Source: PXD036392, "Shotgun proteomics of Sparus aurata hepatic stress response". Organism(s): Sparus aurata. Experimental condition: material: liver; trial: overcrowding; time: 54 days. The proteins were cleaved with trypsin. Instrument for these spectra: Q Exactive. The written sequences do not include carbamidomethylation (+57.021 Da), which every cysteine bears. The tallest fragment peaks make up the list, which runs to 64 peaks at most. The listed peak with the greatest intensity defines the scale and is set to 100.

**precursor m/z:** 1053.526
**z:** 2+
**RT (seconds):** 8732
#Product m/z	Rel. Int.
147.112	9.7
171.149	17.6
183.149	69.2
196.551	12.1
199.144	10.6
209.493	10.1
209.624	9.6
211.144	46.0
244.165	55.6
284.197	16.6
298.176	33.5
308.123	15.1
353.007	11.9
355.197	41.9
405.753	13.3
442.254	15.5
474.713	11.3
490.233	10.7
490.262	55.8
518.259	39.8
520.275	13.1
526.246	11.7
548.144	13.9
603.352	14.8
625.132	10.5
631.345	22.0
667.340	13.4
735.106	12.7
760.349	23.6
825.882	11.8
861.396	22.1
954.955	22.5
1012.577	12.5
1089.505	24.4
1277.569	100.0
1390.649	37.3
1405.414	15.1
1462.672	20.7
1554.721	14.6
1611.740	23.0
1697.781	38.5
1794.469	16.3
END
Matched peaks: y1 147.112; y4 526.246; y6 760.349; y7 861.396; y9 1089.505; y11 1277.569; y12 1390.649; y15 1697.781; b2 199.144; a2 171.149; int. PLS 298.176; int. SGY 308.123; int. PLSG 355.197; int. PLSGY 518.259; int. PLSGYI 631.345
First choice: VVPLSGYIGMVETFSSYEK
Estimated confidence: 0.99
Monoisotopic mass: 2105.0391 Da
Intensity explained: 45%
Cleavages seen: 9 of 18
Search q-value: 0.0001
Source protein: Si:ch211-93g23.2 (LOC115576828, A0A671Y8Z8)
Residues: 205-223
Protein's organism: Sparus aurata
Observed mass: 2105.037 Da
Residues the ladder does not order: P3-L4, S5-Y7, G9-M10, V11-E12, F14-S15, S16-E18